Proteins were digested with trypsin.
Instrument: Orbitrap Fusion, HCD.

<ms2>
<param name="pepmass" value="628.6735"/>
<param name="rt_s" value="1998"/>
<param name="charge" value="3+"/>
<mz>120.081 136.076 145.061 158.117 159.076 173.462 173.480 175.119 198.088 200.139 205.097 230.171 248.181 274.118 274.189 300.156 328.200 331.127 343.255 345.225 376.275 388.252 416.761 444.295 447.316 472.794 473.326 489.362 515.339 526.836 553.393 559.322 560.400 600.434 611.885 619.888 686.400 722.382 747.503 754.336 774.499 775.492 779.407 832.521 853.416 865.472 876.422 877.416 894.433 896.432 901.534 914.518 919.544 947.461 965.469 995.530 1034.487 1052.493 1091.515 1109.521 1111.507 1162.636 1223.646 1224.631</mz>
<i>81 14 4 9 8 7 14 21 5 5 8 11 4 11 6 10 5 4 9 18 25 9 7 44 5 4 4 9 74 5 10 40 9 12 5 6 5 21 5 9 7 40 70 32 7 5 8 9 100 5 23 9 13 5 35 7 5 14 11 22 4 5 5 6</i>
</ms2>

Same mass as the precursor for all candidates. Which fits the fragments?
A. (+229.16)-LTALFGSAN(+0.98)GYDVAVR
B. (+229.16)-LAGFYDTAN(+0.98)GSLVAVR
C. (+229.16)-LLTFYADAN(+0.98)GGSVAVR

Best fit: A
Number of matched b and y ions: 16 for A, 5 for B and 5 for C.

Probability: 99%
Annotated peaks: imm. F (120.081); imm. Y (136.076); int GS (145.061); int SA (159.076); y1 (175.119); int FG (205.097); tag ion (230.171); y2 (274.189); y3-NH3 (328.200); int GSAN(+0.98) (331.127); b1 (343.255); y3 (345.225); b3 (515.339); y5 (559.322); y6 (722.382); a5 (747.503); b5 (775.492); y7 (779.407); b6 (832.521); y8-H2O (876.422); y8-NH3 (877.416); y8 (894.433); b7-H2O (901.534); b7 (919.544); y9-H2O (947.461); y9 (965.469); y10-H2O (1034.487); y10 (1052.493); y11-H2O (1091.515); y11 (1109.521); b10 (1162.636)